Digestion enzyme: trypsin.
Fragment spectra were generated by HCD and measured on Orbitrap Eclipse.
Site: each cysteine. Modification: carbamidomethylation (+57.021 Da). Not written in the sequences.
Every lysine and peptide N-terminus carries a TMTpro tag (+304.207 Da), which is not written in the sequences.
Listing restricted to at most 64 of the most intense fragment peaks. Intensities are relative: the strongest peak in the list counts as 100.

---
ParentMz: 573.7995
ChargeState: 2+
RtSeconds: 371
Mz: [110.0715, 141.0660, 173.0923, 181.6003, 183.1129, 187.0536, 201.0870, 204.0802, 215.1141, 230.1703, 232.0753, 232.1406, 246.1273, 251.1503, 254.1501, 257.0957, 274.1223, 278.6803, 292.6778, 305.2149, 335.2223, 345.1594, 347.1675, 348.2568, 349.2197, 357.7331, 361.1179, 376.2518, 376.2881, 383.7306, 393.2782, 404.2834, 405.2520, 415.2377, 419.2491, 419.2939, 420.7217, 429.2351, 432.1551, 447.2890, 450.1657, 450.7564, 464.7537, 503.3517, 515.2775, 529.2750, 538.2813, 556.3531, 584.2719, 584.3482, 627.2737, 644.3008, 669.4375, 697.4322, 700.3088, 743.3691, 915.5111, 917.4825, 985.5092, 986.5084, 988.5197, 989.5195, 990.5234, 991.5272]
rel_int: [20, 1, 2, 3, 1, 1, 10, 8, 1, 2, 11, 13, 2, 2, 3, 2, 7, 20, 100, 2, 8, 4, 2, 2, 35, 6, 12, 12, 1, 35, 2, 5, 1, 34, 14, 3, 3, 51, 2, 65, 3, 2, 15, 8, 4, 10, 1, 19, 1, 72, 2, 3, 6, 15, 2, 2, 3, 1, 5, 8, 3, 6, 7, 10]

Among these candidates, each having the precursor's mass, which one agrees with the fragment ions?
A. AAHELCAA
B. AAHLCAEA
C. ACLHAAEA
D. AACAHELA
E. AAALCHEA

Chosen: B (AAHLCAEA). b and y ion matches: 6 for A, 10 for B, 4 for C, 4 for D and 5 for E.

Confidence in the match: 0.99
Peak annotations:
- 110.0715: immonium H
- 201.0870: y2-H2O
- 204.0802: int. CA-CO
- 232.0753: int. CA
- 246.1273: int. LC-CO
- 251.1503: int. HL
- 274.1223: int. LC
- 305.2149: whole tag
- 345.1594: int. LCA
- 348.2568: a1
- 349.2197: b4^2
- 361.1179: int. CAE
- 376.2518: b1
- 419.2939: a2
- 429.2351: b5^2
- 432.1551: y4-H2O
- 447.2890: b2
- 450.1657: y4
- 464.7537: b6^2
- 529.2750: b7^2
- 556.3531: a3
- 584.3482: b3
- 669.4375: a4
- 697.4322: b4
- 700.3088: y6